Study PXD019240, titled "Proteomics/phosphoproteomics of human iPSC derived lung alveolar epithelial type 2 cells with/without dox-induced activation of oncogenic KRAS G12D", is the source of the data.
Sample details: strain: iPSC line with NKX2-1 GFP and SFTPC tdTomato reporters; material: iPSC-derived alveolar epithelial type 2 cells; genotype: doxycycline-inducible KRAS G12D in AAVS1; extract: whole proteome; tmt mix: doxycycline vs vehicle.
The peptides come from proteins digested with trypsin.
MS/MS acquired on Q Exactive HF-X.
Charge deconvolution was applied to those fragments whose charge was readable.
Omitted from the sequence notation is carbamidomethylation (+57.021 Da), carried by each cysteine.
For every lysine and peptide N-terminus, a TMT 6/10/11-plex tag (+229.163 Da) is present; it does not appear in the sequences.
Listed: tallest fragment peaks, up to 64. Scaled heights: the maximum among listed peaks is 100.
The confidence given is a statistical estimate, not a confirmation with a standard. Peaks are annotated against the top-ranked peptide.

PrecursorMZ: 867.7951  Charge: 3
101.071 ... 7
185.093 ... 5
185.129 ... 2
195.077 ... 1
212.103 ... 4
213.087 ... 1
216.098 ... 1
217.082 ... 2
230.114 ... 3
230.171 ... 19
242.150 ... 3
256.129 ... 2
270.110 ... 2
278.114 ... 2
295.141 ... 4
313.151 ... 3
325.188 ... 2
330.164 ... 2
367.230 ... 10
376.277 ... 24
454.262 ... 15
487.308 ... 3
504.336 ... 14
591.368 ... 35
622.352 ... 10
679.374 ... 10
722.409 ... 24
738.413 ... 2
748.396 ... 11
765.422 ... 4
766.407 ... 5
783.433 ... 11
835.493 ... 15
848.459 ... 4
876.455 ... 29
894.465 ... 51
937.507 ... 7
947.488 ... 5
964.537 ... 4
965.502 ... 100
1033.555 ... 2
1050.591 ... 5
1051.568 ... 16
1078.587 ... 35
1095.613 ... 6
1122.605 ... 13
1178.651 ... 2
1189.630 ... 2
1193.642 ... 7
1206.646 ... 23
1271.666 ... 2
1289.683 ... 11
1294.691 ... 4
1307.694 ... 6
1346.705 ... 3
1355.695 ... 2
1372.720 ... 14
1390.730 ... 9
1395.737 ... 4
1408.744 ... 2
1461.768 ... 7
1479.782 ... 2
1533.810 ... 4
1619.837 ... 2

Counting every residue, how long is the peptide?
Its length is 21 residues.

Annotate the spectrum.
{"y1 +K": 376.277, "y2 +Q": 504.336, "y3 +S": 591.368, "y4 +M": 722.409, "y5 +L": 835.493, "y6 +E": 964.537, "y7 +S": 1051.568, "y8 +A": 1122.605, "y9 +A": 1193.642, "y10 +T": 1294.691, "y11 +T": 1395.737, "b1 +H": 367.230, "b2 +S": 454.262, "b4 +PA": 622.352, "b5 +G": 679.374, "b6 +S": 766.407, "b7 +Q": 894.465, "b8 +A": 965.502, "b9 +L": 1078.587, "b10 +Q": 1206.646, "b11 +T": 1307.694, "b12 +T": 1408.744, "b13 +A": 1479.782, "y2-NH3": 487.308, "y7-H2O": 1033.555, "b6-H2O": 748.396, "b7-H2O": 876.455, "b8-H2O": 947.488, "b10-NH3": 1189.630, "b11-H2O": 1289.683, "b12-H2O": 1390.730, "b13-H2O": 1461.768, "b15-H2O": 1619.837, "a6": 738.413, "a8": 937.507, "a9": 1050.591, "a10": 1178.651, "int SP": 185.093, "int AL": 185.129, "int QT-H2O": 212.103, "int SQ": 216.098, "int SE": 217.082, "int QT": 230.114, "int LQ": 242.150, "int SPA": 256.129, "int SPAG": 313.151, "int SEL": 330.164, "immonium Q": 101.071, "tag ion": 230.171}

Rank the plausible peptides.
#1 HSPAGSQALQTTAASELMSQK	confident, 99%

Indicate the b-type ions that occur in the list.
b1, b2, b4, b5, b6, b7, b8, b9, b10, b11, b12 and b13.

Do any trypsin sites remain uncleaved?
Zero.

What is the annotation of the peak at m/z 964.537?
The annotation at m/z 964.537 is y6, which stands for the last 6 residues (ELMSQK), charge 1+.

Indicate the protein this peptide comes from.
NF-X1-type zinc finger protein NFXL1 (NFXL1, Q6ZNB6), residues 64 to 84.